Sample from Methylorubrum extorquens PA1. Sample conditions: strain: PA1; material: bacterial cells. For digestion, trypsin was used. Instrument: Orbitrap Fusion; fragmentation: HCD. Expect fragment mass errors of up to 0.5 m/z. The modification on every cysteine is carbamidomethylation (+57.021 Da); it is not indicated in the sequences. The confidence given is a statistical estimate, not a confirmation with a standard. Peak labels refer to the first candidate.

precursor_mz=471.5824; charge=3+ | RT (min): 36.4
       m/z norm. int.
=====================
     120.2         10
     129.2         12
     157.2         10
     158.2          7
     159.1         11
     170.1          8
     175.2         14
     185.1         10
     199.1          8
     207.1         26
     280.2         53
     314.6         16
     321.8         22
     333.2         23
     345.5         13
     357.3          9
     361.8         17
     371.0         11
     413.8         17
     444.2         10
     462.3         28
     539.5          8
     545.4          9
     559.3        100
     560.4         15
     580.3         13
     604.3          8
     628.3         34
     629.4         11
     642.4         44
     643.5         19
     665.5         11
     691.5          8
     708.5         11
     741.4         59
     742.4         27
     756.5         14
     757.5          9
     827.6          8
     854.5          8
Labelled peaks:
* 175.2 = y1
* 333.2 = y3
* 462.3 = y4
* 559.3 = y5
* 280.2 = y5^2+
* 628.3 = b5
* 314.6 = b5^2+
* 741.4 = b6
* 854.5 = b7
* 157.2 = y1-H2O
* 444.2 = y4-H2O
* 560.4 = y5 13C
* 629.4 = b5 13C
* 742.4 = b6 13C
Candidates:
1) VCRPDLIPEGTR	99%
Modified residues: only the fixed ones
Elemental formula: C59H101N19O19S
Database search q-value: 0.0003
Measured neutral mass: 1411.725 Da
Residues the ladder does not order: V1-D5, G10-T11